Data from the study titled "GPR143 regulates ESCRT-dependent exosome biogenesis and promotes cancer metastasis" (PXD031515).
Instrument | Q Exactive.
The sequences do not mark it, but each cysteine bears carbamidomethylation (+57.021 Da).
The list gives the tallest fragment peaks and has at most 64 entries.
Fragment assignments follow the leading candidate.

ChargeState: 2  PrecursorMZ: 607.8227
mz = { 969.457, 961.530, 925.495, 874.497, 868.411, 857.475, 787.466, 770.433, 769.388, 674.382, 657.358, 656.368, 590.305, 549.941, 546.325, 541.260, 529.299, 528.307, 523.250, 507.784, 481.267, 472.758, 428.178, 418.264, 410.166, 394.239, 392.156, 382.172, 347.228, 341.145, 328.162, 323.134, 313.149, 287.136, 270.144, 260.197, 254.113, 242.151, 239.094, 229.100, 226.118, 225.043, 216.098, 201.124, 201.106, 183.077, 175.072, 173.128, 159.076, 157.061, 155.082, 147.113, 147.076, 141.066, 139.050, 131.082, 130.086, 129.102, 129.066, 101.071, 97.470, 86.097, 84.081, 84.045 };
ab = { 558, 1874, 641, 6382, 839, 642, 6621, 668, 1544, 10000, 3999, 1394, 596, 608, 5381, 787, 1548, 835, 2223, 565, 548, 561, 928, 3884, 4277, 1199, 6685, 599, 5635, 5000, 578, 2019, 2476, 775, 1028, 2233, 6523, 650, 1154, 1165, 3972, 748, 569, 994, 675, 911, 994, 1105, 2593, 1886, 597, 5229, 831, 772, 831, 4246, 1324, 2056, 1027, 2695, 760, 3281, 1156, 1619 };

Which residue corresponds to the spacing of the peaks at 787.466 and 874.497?
Here the gap is 87.031, a match for serine (S) with its residue mass of 87.032.

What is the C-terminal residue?
Lysine, symbol K.

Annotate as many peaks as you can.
{"y1 +K": 147.113, "y5": 546.325, "y6 +Q": 674.382, "y7 +I": 787.466, "y7 2+": 394.239, "y8 +S": 874.497, "b3 +[Acetyl]-SNP": 341.145, "b4 +S": 428.178, "b5 +I": 541.260, "y1-H2O": 129.102, "y1-NH3": 130.086, "y5-NH3": 529.299, "y6-H2O": 656.368, "y6-NH3": 657.358, "y7-NH3": 770.433, "y8-NH3": 857.475, "b3-H2O": 323.134, "b4-H2O": 410.166, "b5-H2O": 523.250, "a2": 216.098, "a3": 313.149, "internal-SI-CO": 173.128, "internal-SI": 201.124, "internal-IQ": 242.151, "imm Q-NH3": 84.045, "imm K-NH3": 84.081, "imm L/I": 86.097, "imm Q": 101.071}

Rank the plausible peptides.
[Acetyl]-SNPSIQATLNK
Assignment confidence: 95%

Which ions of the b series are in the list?
b3, b4 and b5.

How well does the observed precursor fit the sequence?
The calculated m/z is 607.8224, so the error is +0.5 ppm.

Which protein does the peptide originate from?
CREB-regulated transcription coactivator 3 (CRTC3, Q6UUV7), residues 329 to 339.

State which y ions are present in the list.
y1, y5, y6, y7 and y8.